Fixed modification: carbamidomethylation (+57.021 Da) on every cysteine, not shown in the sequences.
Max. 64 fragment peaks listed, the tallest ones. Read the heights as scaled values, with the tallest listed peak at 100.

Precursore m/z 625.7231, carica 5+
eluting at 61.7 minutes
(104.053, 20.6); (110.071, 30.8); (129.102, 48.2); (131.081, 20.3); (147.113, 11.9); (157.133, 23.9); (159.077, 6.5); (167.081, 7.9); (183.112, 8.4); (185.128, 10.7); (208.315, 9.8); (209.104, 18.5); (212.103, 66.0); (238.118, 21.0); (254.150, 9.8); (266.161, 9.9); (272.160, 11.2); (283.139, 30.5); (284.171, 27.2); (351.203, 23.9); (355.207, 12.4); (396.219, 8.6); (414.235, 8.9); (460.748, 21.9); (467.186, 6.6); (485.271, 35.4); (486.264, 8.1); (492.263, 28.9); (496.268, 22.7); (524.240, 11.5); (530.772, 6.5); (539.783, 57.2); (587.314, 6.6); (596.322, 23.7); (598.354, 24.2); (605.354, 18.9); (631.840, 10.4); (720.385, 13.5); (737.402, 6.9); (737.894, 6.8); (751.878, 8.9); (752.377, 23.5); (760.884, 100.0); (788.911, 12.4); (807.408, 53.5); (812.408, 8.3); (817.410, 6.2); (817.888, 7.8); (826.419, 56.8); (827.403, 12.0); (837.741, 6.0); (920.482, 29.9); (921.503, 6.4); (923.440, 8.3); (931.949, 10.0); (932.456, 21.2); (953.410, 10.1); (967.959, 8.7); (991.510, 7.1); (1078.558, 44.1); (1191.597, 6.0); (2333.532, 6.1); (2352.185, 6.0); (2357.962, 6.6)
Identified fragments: y1 (147.113), y2 (284.171), y3 (355.207), y4 (492.263), y5 (605.354), y6 (720.385), y7 (807.408), y8 (920.482), y8^2+ (460.748), y9^2+ (496.268), y10 (1078.558), y10^2+ (539.783), y12^2+ (631.840), y14^2+ (737.402), b4 (414.235), b5 (485.271), b6 (598.354), b12^2+ (596.322), b15^2+ (760.884), b16^2+ (826.419), b18^2+ (931.949), y1-H2O (129.102), y2-H2O (266.161), y10-H2O^2+ (530.772), b4-H2O (396.219), b12-H2O^2+ (587.314), b15-H2O^2+ (751.878), b15-NH3^2+ (752.377), b16-H2O^2+ (817.410), b16-NH3^2+ (817.888), b18-NH3^2+ (923.440), internal SA-CO (131.081), internal AL-CO (157.133), internal SA (159.077), internal AL (185.128), internal AH (209.104), internal PN (212.103), internal ALS-H2O (254.150), internal ALS (272.160), internal PNA (283.139), internal HVDD (467.186), imm. M (104.053), imm. H (110.071), b18^2+ iso1 (932.456)
First choice: KVADALTNAVAHVDDMPNALSALSDLHAHK, 99%
Elemental formula: C134H218N40O44S
Calculated monoisotopic mass: 3123.5771 Da
Explained intensity: 84%
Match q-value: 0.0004
Protein: Hemoglobin subunit alpha (HBA1, P69905)
Position in protein: 62-91
Organism: Homo sapiens
Residues the ladder does not order: K1-D4, T7-H12, V13-D15, P17-N18, A19-L20

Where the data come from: Material from Homo sapiens was analysed. Conditions of this sample: run type: fraction series; material: kidney cortex biopsy, pooled; fraction: gel slice 22. For digestion, trypsin was used. Spectra from Q Exactive HF.